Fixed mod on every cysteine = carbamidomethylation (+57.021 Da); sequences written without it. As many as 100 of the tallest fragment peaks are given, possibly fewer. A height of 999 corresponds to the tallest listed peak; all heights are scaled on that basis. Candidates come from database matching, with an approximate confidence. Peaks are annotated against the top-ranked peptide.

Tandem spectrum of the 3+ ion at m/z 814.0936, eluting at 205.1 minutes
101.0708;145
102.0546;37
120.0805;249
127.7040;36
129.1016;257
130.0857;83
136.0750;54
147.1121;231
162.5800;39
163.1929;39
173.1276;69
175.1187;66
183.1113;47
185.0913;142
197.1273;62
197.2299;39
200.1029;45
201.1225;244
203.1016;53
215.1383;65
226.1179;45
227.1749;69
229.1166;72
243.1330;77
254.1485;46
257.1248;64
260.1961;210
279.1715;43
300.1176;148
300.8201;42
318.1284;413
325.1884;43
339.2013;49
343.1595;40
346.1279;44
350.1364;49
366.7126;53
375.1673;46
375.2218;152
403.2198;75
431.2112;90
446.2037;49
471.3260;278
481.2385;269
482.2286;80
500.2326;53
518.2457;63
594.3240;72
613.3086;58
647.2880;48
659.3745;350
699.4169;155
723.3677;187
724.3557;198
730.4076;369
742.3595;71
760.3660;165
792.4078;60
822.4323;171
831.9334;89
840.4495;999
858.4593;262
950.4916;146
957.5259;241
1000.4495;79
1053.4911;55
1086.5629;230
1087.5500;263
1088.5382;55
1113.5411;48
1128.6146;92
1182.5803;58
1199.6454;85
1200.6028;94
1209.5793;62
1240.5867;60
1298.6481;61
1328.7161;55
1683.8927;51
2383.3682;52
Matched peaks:
y1 +K	147.1121
y2 +L	260.1961
y3 +D	375.2218
y6 +GQV	659.3745
y7 +A	730.4076
y8 +Q	858.4593
y9 +V	957.5259
y10 +E	1086.5629
y11 +L	1199.6454
y16²⁺	840.4495
b2 +TT	203.1016
b3 +D	318.1284
b4 +I	431.2112
b5 +S	518.2457
b7 +IE	760.3660
b12	1240.5867
y1-H2O	129.1016
y1-NH3	130.0857
y16-NH3²⁺	831.9334
b2-H2O	185.0913
b3-H2O	300.1176
b5-H2O	500.2326
b6-H2O	613.3086
b7-H2O	742.3595
a4	403.2198
IS-CO internal	173.1276
IS-H2O internal	183.1113
AQ internal	200.1029
IS internal	201.1225
IE-CO internal	215.1383
DI internal	229.1166
IE internal	243.1330
QAG internal	257.1248
QVD internal	343.1595
PPSAQ internal	481.2385
PPSAQL internal	594.3240
imm(Q)	101.0708
imm(E)	102.0546
Candidate: TTDISIEPPSAQLEVQAGQVDLK picked at isotope +1, probability 0.90
Formula: C105H175N27O39; Share of listed intensity explained: 64%; Protein match: Protein AHNAK2 (AHNAK2, Q8IVF2); Location: 3023-3045; Organism: Homo sapiens

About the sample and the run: Derived from Homo sapiens. Sample details: fraction: 03. Digest: trypsin. Peptide fragmentation: HCD.